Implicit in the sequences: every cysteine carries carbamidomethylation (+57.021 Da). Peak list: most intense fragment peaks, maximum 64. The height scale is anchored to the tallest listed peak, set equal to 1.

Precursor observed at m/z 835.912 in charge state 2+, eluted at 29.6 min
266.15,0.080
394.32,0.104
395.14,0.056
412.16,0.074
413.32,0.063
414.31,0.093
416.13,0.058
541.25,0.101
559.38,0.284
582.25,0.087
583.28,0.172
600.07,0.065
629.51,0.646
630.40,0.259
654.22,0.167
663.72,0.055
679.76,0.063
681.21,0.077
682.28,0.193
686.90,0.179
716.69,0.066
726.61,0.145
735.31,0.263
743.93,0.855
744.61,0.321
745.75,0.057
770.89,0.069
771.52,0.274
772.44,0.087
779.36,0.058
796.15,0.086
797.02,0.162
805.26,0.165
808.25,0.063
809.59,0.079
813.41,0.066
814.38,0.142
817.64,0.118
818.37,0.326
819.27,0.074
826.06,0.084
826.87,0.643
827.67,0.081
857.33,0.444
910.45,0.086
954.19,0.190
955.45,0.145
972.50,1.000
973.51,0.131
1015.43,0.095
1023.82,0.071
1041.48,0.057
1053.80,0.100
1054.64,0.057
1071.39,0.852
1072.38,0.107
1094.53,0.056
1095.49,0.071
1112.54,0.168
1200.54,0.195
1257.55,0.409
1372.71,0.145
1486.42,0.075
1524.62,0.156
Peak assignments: 412.16 (y3), 559.38 (y4), 857.33 (y7), 972.50 (y8), 1071.39 (y9), 1200.54 (y10), 1257.55 (y11), 629.51 (y11++), 1372.71 (y12), 686.90 (y12++), 743.93 (y13++), 414.31 (b4), 600.07 (b6), 814.38 (b8), 1041.48 (b10), 1112.54 (b11), 1524.62 (b14), 266.15 (y2-H2O), 394.32 (y3-H2O), 541.25 (y4-H2O), 955.45 (y8-NH3), 582.25 (b6-H2O), 583.28 (b6-NH3), 681.21 (b7-H2O), 682.28 (b7-NH3), 910.45 (b9-NH3), 1094.53 (b11-H2O), 1095.49 (b11-NH3), 826.87 (p-H2O++), 973.51 (y8 M+1), 1072.38 (y9 M+1)
Possible sequences:
1. ALNDGEVDLNAFQHK	99%
Mods: none | Elemental formula: C72H111N21O25 | Share of listed intensity explained: 66% | From protein: D-methionine-binding lipoprotein MetQ (metQ, A0A136WEB0) | Order taken from the database: A1-L2, L9-N10, Q13-H14

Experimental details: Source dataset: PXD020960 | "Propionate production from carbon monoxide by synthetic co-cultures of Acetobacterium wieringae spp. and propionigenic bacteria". Species listed for the study: Acetobacterium wieringae and Anaerotignum neopropionicum DSM 3847. Digested with trypsin. Instrument used: LTQ Orbitrap. Fragmentation used: CID. MS2 resolution: low (0.5 m/z tolerance).